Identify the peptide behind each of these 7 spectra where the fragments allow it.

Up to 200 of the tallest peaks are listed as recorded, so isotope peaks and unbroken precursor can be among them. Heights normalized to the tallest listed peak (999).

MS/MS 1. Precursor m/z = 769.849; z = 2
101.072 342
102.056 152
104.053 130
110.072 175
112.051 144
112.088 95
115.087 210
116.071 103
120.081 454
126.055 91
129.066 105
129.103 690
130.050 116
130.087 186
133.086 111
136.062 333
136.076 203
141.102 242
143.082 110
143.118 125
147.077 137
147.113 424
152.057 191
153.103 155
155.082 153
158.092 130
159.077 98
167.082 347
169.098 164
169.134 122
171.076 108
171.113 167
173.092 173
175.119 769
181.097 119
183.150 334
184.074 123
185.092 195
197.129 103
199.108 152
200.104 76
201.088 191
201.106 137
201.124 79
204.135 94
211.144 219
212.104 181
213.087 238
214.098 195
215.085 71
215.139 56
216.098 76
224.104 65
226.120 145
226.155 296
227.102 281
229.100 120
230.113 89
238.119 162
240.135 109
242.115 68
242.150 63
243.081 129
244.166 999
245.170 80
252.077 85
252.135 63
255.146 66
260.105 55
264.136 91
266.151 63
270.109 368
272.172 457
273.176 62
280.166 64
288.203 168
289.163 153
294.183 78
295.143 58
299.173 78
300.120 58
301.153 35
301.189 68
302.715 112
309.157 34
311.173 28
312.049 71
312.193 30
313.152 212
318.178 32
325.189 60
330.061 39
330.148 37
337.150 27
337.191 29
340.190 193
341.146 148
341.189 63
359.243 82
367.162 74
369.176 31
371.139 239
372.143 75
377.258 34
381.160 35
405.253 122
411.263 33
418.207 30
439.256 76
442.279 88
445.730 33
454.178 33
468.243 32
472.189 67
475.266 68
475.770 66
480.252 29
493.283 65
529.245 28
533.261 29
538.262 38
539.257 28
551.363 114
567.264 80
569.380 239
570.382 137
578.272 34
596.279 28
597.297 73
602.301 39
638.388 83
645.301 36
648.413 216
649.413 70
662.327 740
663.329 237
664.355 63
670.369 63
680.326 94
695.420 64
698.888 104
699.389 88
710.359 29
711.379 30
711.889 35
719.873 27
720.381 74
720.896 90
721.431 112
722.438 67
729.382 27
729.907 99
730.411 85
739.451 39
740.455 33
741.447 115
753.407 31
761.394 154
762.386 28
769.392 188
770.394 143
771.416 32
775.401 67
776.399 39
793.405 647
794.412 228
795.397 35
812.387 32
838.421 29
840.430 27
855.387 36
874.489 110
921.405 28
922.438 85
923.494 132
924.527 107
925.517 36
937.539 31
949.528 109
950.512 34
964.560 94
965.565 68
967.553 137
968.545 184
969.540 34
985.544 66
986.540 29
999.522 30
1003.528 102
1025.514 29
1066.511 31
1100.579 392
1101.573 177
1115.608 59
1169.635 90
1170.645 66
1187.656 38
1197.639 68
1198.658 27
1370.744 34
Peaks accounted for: 175.119 (y1), 289.163 (y3), 418.207 (y4), 662.327 (y6), 761.394 (y7), 874.489 (y8), 1003.528 (y9), 1100.579 (y10), 201.088 (b2), 158.092 (y1-NH3), 645.301 (y6-NH3), 270.109 (b3-H3PO4), 341.146 (b4-H3PO4), 680.326 (b7-H3PO4), 173.092 (a2), 340.190 (internal-PEL), 439.256 (internal-PELV), 102.056 (immonium E), 112.088 (immonium R-NH3), 120.081 (immonium F), 663.329 (y6 M+1), 1101.573 (y10 M+1)
ID: AES(ph)APELVPFEGGR (very high)

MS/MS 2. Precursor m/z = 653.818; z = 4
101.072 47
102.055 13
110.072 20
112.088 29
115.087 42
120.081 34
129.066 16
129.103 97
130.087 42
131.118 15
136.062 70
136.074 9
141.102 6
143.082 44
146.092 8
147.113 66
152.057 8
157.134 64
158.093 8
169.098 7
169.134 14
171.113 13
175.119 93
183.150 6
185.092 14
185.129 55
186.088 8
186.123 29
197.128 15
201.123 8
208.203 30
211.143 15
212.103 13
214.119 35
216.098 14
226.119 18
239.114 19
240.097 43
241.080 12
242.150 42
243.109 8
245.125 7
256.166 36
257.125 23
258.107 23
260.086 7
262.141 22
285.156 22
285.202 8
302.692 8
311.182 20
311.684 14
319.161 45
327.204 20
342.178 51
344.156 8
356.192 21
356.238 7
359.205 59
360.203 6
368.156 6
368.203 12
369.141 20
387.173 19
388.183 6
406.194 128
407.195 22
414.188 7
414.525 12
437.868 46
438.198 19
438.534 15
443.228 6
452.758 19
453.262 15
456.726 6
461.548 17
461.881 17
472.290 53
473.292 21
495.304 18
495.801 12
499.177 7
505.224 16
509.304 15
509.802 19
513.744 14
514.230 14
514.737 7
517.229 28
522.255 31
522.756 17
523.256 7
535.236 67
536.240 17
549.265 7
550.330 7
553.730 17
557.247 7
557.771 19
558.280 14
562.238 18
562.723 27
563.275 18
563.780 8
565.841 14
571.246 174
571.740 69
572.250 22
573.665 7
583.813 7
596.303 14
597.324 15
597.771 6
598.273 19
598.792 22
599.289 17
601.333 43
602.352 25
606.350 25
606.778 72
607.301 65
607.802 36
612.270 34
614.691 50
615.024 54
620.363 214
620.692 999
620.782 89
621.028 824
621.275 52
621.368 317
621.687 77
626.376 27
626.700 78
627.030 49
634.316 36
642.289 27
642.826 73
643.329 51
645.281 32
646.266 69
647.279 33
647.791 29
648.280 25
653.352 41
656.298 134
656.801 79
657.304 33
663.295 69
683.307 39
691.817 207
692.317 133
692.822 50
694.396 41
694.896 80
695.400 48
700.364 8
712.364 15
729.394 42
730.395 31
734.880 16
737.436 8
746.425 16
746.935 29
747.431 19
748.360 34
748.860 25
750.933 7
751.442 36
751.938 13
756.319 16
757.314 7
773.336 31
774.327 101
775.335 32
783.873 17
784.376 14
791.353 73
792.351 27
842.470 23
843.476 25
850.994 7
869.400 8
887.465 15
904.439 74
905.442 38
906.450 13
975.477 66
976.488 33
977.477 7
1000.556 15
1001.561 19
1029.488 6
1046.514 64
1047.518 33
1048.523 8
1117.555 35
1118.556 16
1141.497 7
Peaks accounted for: 147.113 (y1), 262.141 (y2), 319.161 (y3), 406.194 (y4), 535.236 (y5), 663.295 (y6), 791.353 (y7), 904.439 (y8), 975.477 (y9), 1046.514 (y10), 1117.555 (y11), 285.202 (b2), 571.246 (b10(2+)), 620.782 (b11(2+)), 414.188 (b11(3+)), 656.298 (b12(2+)), 437.868 (b12(3+)), 691.817 (b13(2+)), 461.548 (b13(3+)), 748.360 (b14(2+)), 783.873 (b15(2+)), 129.103 (y1-H2O), 130.087 (y1-NH3), 388.183 (y4-H2O), 517.229 (y5-H2O), 645.281 (y6-H2O), 646.266 (y6-NH3), 774.327 (y7-NH3), 387.173 (y7-H2O(2+)), 1029.488 (y10-NH3), 700.364 (b6-H3PO4), 505.224 (b9-H2O(2+)), 522.255 (b10-H3PO4(2+)), 562.238 (b10-H2O(2+)), 612.270 (b11-NH3(2+)), 647.791 (b12-NH3(2+)), 642.826 (b13-H3PO4(2+)), 683.307 (b13-NH3(2+)), 214.119 (internal-AAA), 242.150 (internal-VAA), 243.109 (internal-GAN), 256.166 (internal-AAL), 260.086 (internal-SGD), 285.156 (internal-ANV), 327.204 (internal-AALA), 342.178 (internal-GANV), 344.156 (internal-NTGA), 356.192 (internal-ANVA), 101.072 (immonium Q), 102.055 (immonium E), 112.088 (immonium R-NH3), 407.195 (y4 M+1), 438.198 (b12(3+) M+1), 438.534 (b12(3+) M+2), 461.881 (b13(3+) M+1), 522.756 (b10-H3PO4(2+) M+1), 523.256 (b10-H3PO4(2+) M+2), 536.240 (y5 M+1), 643.329 (b13-H3PO4(2+) M+1), 656.801 (b12(2+) M+1), 657.304 (b12(2+) M+2), 692.317 (b13(2+) M+1), 692.822 (b13(2+) M+2), 748.860 (b14(2+) M+1), 775.335 (y7-NH3 M+1), 784.376 (b15(2+) M+1), 792.351 (y7 M+1), 905.442 (y8 M+1), 906.450 (y8 M+2), 976.488 (y9 M+1), 1047.518 (y10 M+1), 1048.523 (y10 M+2), 1118.556 (y11 M+1)
ID: RKS(ph)MTNTGANVAALAAALQQESGDK (low) or RKSMTNT(ph)GANVAALAAALQQESGDK (very low) or RKSMT(ph)NTGANVAALAAALQQESGDK (very low)
The fragments leave the site open.

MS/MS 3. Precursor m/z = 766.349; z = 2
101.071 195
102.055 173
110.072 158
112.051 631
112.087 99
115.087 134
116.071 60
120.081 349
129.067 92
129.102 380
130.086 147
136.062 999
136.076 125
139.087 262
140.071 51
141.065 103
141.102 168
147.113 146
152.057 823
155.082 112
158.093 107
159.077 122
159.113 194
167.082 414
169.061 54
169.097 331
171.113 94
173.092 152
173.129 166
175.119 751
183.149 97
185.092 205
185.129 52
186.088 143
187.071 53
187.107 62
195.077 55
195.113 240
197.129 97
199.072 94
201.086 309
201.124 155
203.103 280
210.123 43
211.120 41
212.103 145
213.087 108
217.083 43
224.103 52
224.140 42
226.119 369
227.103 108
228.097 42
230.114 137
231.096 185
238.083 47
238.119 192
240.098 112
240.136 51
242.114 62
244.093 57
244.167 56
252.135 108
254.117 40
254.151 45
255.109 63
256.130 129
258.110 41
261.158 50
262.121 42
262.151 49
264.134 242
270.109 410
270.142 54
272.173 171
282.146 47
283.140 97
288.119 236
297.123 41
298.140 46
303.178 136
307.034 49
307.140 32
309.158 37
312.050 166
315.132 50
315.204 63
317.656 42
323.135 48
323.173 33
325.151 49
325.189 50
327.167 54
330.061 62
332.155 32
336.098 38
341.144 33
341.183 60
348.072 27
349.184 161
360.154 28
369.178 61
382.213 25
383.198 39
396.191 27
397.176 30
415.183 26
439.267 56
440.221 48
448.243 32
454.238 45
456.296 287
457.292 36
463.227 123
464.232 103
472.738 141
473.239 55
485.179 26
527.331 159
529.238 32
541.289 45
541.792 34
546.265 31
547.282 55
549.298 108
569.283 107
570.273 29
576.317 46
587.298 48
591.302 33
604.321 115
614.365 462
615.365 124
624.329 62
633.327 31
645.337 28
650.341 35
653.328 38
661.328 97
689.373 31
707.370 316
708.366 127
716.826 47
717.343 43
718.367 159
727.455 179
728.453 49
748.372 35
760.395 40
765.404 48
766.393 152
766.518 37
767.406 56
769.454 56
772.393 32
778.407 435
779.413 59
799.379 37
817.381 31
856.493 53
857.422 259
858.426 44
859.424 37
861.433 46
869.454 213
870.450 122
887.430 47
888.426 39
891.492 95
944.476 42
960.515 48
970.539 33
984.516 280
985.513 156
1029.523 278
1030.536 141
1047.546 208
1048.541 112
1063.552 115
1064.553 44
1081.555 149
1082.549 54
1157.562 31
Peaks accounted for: 175.119 (y1), 262.151 (y2), 349.184 (y3), 549.298 (y5), 650.341 (y6), 707.370 (y7), 778.407 (y8), 891.492 (y9), 201.086 (b2), 288.119 (b3), 158.093 (y1-NH3), 332.155 (y3-NH3), 633.327 (y6-NH3), 760.395 (y8-H2O), 960.515 (y10-H2O), 1047.546 (y11-H3PO4), 270.109 (b3-H2O), 369.178 (b4-H2O), 173.092 (a2), 102.055 (immonium E), 112.087 (immonium R-NH3), 779.413 (y8 M+1), 1048.541 (y11-H3PO4 M+1)
ID: AESVS(ph)SIAGTTVSSR (low) or AESVSS(ph)IAGTTVSSR (very low)
The fragments leave the site open.

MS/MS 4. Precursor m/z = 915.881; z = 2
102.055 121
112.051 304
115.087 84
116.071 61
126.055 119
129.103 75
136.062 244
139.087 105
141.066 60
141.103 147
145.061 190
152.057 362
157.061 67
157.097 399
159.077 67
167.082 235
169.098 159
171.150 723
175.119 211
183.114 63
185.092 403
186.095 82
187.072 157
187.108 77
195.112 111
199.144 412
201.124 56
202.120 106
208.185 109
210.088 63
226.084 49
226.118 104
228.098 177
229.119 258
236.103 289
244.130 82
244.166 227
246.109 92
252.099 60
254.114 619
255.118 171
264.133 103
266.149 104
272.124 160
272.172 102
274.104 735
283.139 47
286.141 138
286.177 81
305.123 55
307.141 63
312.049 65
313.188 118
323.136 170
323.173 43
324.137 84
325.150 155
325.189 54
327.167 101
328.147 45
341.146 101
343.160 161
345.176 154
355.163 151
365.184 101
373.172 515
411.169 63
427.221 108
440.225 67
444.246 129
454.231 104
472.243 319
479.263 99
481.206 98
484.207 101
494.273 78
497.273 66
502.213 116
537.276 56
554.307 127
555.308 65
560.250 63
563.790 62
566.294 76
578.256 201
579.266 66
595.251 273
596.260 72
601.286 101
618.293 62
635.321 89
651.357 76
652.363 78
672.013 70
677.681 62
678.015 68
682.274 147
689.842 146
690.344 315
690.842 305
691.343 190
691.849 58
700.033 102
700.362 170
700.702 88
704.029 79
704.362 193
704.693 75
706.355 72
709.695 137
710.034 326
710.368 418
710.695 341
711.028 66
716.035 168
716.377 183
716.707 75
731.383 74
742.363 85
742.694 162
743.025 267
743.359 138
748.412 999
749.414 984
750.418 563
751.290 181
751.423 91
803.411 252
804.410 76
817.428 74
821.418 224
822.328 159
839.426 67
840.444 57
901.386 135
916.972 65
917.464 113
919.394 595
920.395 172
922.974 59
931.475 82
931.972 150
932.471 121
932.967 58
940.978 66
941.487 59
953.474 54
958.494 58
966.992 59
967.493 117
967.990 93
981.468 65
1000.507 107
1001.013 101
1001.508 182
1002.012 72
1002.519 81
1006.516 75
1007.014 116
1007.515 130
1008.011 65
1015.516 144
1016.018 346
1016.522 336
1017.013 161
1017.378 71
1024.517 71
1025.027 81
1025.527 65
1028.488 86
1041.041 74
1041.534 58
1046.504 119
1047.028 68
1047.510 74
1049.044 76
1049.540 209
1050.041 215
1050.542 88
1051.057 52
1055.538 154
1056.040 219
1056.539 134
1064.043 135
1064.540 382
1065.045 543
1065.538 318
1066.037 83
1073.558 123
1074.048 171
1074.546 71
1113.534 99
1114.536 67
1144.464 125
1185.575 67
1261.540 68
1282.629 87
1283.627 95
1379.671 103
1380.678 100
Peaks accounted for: 244.166 (y2), 411.169 (y3), 595.251 (y5), 1017.378 (y9), 199.144 (b2), 286.177 (b3), 472.243 (b5), 700.362 (b7), 129.103 (y1-H2O), 313.188 (y3-H3PO4), 497.273 (y5-H3PO4), 919.394 (y9-H3PO4), 1261.540 (y12-H3PO4), 325.189 (b4-H2O), 454.231 (b5-H2O), 171.150 (a2), 444.246 (a5), 102.055 (immonium E), 596.260 (y5 M+1), 920.395 (y9-H3PO4 M+1)
ID: VVSGEVENPASS(ph)PSS(ph)PK (low) or VVSGEVENPAS(ph)SPSS(ph)PK (very low)
The fragments leave the site open.

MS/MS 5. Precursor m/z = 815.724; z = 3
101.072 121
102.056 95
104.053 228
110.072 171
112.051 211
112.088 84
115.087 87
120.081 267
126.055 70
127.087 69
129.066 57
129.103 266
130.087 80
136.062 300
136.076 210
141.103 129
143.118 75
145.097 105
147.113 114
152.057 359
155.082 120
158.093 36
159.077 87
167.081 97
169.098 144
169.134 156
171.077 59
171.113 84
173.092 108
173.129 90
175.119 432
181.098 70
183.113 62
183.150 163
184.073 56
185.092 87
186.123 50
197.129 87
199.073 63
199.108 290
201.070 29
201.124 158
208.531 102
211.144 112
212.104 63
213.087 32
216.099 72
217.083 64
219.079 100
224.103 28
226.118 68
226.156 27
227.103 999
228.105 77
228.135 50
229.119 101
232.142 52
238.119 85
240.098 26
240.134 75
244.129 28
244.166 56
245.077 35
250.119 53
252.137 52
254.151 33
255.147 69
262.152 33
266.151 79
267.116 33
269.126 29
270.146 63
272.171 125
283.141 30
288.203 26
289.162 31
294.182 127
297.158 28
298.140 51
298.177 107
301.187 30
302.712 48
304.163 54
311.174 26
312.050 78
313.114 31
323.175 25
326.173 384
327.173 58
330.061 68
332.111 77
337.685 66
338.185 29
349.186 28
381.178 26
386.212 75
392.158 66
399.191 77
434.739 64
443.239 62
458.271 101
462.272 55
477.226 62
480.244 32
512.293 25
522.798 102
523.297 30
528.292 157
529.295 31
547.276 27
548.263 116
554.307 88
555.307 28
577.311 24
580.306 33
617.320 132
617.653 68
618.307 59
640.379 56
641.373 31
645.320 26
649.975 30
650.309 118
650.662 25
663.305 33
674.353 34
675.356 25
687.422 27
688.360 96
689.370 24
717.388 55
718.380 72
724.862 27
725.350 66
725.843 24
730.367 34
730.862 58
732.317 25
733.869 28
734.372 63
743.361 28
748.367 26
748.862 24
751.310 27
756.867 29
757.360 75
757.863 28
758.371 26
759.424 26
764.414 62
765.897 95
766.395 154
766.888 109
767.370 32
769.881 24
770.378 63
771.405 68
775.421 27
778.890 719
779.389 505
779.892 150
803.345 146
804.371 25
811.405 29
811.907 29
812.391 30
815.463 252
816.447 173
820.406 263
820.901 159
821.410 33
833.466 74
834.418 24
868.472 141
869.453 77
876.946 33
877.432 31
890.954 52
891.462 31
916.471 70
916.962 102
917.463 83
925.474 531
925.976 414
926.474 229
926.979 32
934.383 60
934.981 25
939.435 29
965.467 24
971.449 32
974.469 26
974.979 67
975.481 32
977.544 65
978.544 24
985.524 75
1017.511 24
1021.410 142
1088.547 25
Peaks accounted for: 175.119 (y1), 262.152 (y2), 349.186 (y3), 462.272 (y4), 688.360 (y6), 522.798 (y9(2+)), 580.306 (y10(2+)), 730.367 (y13(2+)), 778.890 (y14(2+)), 974.469 (y17(2+)), 758.371 (y20(3+)), 173.092 (b2), 270.146 (b3), 399.191 (b4), 158.093 (y1-NH3), 769.881 (y14-H2O(2+)), 770.378 (y14-NH3(2+)), 820.406 (y15-H3PO4(2+)), 876.946 (y16-H3PO4(2+)), 925.474 (y17-H3PO4(2+)), 965.467 (y17-H2O(2+)), 155.082 (b2-H2O), 252.137 (b3-H2O), 381.178 (b4-H2O), 480.244 (b5-H2O), 577.311 (b6-H2O), 145.097 (a2), 269.126 (internal-PGN), 298.140 (internal-APE), 326.173 (internal-PEV), 392.158 (internal-PIT(ph)), 102.056 (immonium E), 112.088 (immonium R-NH3), 327.173 (internal-PEV M+1), 523.297 (y9(2+) M+1), 730.862 (y13(2+) M+1), 779.389 (y14(2+) M+1), 779.892 (y14(2+) M+2), 820.901 (y15-H3PO4(2+) M+1), 821.410 (y15-H3PO4(2+) M+2), 925.976 (y17-H3PO4(2+) M+1), 926.474 (y17-H3PO4(2+) M+2), 926.979 (y17-H3PO4(2+) M+3)
ID: TAPEVPIT(ph)PGNEDTVRPEISSR (high)

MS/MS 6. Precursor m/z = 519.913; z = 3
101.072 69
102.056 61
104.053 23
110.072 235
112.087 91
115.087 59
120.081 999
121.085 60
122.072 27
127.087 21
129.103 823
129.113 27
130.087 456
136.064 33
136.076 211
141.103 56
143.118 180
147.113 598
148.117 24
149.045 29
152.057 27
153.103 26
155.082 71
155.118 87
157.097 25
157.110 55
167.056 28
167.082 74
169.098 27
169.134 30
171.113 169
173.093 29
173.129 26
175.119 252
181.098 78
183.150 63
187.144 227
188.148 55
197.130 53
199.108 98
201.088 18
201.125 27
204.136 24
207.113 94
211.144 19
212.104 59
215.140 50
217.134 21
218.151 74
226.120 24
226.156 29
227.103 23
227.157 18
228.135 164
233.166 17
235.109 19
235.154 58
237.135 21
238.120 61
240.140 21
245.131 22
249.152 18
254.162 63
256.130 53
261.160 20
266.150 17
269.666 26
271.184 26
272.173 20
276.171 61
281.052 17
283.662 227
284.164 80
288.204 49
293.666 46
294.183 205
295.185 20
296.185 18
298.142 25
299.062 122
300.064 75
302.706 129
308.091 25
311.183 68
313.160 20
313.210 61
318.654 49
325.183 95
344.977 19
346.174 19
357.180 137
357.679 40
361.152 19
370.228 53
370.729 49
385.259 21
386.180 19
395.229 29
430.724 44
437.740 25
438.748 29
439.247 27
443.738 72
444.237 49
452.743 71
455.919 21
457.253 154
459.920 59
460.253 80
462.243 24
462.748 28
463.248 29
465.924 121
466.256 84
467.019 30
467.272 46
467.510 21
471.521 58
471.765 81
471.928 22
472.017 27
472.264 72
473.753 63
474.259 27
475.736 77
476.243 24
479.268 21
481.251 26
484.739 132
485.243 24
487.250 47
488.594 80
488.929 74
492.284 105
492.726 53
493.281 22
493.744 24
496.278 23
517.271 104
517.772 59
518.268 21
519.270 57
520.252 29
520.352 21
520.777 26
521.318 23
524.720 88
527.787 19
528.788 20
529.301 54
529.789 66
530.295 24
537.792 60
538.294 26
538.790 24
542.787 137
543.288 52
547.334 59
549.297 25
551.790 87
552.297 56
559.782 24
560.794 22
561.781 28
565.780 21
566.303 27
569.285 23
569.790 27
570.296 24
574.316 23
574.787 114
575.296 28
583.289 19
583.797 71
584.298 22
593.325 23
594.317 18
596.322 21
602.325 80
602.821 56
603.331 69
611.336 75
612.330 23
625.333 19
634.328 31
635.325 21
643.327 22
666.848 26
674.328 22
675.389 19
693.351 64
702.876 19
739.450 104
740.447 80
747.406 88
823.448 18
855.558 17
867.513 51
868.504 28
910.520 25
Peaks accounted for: 147.113 (y1), 294.183 (y2), 395.229 (y3), 492.284 (y4), 593.325 (y5), 747.406 (y7), 313.210 (b2), 157.110 (b2(2+)), 249.152 (b4(2+)), 129.103 (y1-H2O), 130.087 (y1-NH3), 276.171 (y2-H2O), 283.662 (b5-H3PO4(2+)), 357.180 (b6-H3PO4(2+)), 484.739 (b9-H3PO4(2+)), 524.720 (b9-H2O(2+)), 583.797 (b11-H3PO4(2+)), 129.113 (a1), 487.250 (parent-H3PO4(3+)), 238.120 (internal-PGT-H2O), 256.130 (internal-PGT), 104.053 (immonium M), 112.087 (immonium R-NH3), 120.081 (immonium F), 121.085 (immonium F M+1), 148.117 (y1 M+1), 284.164 (b5-H3PO4(2+) M+1), 295.185 (y2 M+1), 357.679 (b6-H3PO4(2+) M+1), 485.243 (b9-H3PO4(2+) M+1), 584.298 (b11-H3PO4(2+) M+1)
ID: RRPSS(ph)M(ox)PGTPTFK (low) or RRPS(ph)SM(ox)PGTPTFK (low)
The fragments leave the site open.

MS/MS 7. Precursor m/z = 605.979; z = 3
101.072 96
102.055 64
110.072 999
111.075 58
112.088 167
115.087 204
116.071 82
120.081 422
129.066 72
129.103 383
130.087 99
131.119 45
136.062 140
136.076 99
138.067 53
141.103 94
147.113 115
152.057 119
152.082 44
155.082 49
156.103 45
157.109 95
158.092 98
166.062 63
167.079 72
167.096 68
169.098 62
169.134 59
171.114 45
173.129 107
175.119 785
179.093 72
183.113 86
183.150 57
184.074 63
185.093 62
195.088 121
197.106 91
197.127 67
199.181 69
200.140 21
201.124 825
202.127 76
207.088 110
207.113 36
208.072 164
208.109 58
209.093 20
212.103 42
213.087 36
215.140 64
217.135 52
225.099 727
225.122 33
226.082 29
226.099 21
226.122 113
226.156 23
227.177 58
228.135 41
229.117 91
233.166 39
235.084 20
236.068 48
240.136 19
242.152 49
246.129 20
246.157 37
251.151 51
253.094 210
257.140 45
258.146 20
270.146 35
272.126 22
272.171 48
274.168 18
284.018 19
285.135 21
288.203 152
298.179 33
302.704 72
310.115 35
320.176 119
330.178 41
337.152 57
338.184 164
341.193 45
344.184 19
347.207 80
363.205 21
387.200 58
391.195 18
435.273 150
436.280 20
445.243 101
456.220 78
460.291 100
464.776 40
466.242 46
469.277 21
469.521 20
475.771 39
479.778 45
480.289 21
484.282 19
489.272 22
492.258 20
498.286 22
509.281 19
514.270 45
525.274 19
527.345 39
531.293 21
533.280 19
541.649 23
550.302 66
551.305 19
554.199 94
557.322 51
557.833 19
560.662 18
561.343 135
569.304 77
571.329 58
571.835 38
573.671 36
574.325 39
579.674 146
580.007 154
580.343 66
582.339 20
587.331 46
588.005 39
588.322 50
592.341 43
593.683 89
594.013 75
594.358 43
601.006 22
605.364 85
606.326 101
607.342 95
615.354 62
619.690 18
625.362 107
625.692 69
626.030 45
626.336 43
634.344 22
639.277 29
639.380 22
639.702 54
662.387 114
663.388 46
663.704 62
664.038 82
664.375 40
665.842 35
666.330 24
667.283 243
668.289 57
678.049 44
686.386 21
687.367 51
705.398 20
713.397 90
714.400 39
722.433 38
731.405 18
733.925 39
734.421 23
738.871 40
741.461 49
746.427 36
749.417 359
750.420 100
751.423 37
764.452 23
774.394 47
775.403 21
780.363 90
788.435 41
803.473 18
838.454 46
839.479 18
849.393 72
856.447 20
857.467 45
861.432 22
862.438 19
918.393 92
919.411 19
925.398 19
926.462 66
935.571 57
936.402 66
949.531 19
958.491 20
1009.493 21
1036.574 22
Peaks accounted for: 175.119 (y1), 246.157 (y2), 347.207 (y3), 460.291 (y4), 561.343 (y5), 662.387 (y6), 749.417 (y7), 949.531 (y9), 1036.574 (y10), 554.199 (b4), 667.283 (b5), 780.363 (b6), 157.109 (y1-H2O), 158.092 (y1-NH3), 330.178 (y3-NH3), 272.171 (y5-H2O(2+)), 731.405 (y7-H2O), 341.193 (b3-H3PO4), 456.220 (b4-H3PO4), 569.304 (b5-H3PO4), 849.393 (b7-H2O), 856.447 (b8-H3PO4), 686.386 (b13-H3PO4(2+)), 112.088 (immonium R-NH3), 663.388 (y6 M+1), 668.289 (b5 M+1), 750.420 (y7 M+1), 751.423 (y7 M+2)
ID: RT(ph)TDILSSISTTLTAR (low) or RTT(ph)DILSSISTTLTAR (low)
The fragments leave the site open.

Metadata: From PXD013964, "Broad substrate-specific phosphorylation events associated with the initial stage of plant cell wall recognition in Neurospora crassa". The biological source of the sample is Neurospora crassa. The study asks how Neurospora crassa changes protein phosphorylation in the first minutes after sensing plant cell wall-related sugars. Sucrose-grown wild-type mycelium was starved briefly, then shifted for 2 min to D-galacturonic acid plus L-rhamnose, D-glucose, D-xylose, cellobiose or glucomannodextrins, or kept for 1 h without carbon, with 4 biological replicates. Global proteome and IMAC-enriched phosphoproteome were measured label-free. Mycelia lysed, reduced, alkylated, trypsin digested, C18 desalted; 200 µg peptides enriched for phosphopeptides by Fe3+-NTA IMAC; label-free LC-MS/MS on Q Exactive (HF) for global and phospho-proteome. The peptides come from proteins digested with trypsin.